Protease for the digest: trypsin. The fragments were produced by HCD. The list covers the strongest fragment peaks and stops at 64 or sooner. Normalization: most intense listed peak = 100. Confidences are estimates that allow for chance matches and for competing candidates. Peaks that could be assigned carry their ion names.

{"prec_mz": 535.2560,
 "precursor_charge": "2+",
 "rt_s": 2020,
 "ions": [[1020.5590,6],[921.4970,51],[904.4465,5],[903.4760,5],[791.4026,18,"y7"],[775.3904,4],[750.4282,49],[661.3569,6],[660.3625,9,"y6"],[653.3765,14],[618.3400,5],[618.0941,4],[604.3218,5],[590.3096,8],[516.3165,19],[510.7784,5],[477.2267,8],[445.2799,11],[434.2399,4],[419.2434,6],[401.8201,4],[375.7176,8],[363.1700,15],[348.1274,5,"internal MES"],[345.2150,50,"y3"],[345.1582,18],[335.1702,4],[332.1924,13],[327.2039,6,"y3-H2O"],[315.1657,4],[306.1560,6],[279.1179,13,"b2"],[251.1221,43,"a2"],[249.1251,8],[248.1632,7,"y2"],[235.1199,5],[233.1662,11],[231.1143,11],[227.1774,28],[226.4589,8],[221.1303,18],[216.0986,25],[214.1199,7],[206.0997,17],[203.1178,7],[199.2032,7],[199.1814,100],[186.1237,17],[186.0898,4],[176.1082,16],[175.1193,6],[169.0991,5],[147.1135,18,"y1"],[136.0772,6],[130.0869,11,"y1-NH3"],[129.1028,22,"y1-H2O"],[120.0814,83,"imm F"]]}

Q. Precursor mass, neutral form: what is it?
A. From (m/z − 1.00728) × 2 we get 1068.497 Da.

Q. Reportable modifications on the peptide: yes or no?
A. No reportable modification.

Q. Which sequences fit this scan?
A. MFMESVPTK
ID confidence: 0.98
Could also be: none found

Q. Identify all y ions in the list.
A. y1, y2, y3, y6 and y7.